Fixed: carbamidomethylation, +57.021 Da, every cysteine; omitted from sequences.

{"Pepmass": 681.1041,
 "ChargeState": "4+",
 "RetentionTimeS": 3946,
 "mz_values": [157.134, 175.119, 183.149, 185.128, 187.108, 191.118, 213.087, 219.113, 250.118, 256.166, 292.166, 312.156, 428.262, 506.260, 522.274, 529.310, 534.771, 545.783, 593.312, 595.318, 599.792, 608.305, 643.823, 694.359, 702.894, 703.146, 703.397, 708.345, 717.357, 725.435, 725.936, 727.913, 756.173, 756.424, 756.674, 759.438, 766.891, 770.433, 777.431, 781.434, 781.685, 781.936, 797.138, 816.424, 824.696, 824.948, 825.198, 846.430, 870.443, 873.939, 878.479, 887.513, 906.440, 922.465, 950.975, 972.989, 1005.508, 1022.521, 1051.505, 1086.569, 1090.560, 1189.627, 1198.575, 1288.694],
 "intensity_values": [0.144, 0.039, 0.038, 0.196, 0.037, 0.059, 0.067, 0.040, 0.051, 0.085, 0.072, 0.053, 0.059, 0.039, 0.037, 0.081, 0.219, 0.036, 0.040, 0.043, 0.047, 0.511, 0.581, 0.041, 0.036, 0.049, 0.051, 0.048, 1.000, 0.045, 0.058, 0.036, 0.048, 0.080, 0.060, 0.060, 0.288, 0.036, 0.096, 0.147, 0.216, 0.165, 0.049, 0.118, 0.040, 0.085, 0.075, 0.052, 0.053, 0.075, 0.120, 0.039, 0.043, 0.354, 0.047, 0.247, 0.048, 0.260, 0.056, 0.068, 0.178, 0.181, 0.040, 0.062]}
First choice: LAAMYKVTPDVVFAFGFRTNFGGGR - 99%
Mass error: -0.9 ppm
Protein: 40S ribosomal protein S24 (RpS24, Q9W229)
Protein's organism: Drosophila melanogaster
Order taken from the database: L1-A2, M4-Y5, F17-R18, T19-G24
Matched peaks: 157.13 a2 | 175.12 y1 | 185.13 b2 | 191.12 int. FA-CO | 213.09 int. PD | 219.11 int. FA | 256.17 b3 | 292.17 int. YK | 312.16 int. PDV | 506.26 y9++ | 522.27 int. MYKV | 534.77 y10++ | 545.78 b10++ | 595.32 b11++ | 599.79 y11-NH3++ | 608.31 y11++ | 643.82 y12++ | 708.35 y7 | 717.36 y13++ | 766.89 y14++ | 777.43 b7 | 816.42 y15++ | 846.43 y23+++ | 873.94 y16++ | 878.48 b8 | 922.47 y17++ | 972.99 y18++ | 1022.52 y19++ | 1051.51 y10-NH3 | 1086.57 y20++ | 1090.56 b10 | 1189.63 b11 | 1198.58 y11-NH3 | 1288.69 b12

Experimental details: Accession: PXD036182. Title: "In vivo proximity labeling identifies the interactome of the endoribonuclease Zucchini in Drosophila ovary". In terms of species, the sample is from Drosophila melanogaster. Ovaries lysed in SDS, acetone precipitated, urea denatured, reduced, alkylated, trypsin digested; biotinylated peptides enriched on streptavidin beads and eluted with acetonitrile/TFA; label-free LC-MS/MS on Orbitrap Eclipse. The sample: material: ovary; genotype: transgenic Zucchini-TurboID; treatment: bait: Zucchini-TurboID; extract: streptavidin-enriched biotinylated peptides. The proteins were cleaved with trypsin. The peptide ions were fragmented by HCD; the mass spectrometer was Orbitrap Eclipse.